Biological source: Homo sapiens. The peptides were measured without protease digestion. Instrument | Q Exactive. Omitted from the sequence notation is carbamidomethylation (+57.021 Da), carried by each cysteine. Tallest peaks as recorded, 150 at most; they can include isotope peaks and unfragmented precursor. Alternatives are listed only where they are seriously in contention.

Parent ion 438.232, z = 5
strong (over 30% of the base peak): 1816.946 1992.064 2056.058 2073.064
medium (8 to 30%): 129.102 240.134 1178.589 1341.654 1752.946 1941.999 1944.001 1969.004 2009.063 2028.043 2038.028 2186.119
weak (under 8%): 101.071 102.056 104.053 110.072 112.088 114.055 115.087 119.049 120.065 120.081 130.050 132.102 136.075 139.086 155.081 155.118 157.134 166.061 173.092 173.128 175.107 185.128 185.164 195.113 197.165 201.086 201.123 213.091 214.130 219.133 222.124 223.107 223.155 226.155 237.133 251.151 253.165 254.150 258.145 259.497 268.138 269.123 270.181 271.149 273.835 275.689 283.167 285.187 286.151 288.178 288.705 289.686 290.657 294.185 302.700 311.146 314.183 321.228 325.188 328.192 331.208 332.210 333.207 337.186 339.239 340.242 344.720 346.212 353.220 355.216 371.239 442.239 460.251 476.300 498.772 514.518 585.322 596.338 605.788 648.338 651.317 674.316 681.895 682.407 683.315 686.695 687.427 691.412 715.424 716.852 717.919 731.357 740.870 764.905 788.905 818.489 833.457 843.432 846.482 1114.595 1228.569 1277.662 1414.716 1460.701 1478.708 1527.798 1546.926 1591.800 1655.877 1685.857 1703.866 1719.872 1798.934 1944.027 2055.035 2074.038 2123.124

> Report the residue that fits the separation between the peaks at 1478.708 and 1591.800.
The separation is 113.092, consistent with leucine or isoleucine (L/I) at residue mass 113.084.

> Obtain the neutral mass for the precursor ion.
Evaluating 5 × (m/z − 1.00728) gives 2186.124 Da.

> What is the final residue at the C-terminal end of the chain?
The residue is leucine or isoleucine (L/I).

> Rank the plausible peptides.
1. (+42.01)-AEKPKLHYSNIRGRM(+15.99)ESI [99%]

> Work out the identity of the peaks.
- b17, 2056.058
- y15, 1816.946
- a17, 2028.043
- b16, 1969.004
- y15-CH4SO, 1752.946
- b17-H2O, 2038.028
- y10, 1178.589
- y11, 1341.654
- internal EK-H2O, 240.134
- b1, 114.055
- Y immonium, 136.075
- b7, 846.482
- y13, 1591.800
- y11-CH4SO, 1277.662
- y10-CH4SO, 1114.595
- y13-CH4SO, 1527.798
- y12-CH4SO, 1414.716
- y12, 1478.708
- y14, 1719.872
- internal KP, 226.155
- E immonium, 102.056
- internal PKLH, 476.300
- a7, 818.489
- y1, 132.102
- H immonium, 110.072
- y15-H2O, 1798.934
- internal PKL, 339.239
- b5, 596.338
- y12-H2O, 1460.701
- internal LH, 251.151
- y5, 651.317
- y2-H2O, 201.123
- y2, 219.133
- internal EK, 258.145
- b6-H2O^2+, 346.212
- b8^3+, 337.186
- b6-H2O, 691.412
- M immonium, 104.053
- internal RG, 214.130
- R-NH3 immonium, 112.088
- b6^2+, 355.216
- internal LH-CO, 223.155
- internal PKL isotope, 340.242
- y12-NH3^2+, 731.357

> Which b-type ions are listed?
b1, b5, b6, b7, b8, b16 and b17.

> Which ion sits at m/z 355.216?
m/z 355.216 represents b6^2+, namely the first 6 residues (AEKPKL), charge 2+.

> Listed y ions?
y1, y2, y5, y10, y11, y12, y13, y14 and y15.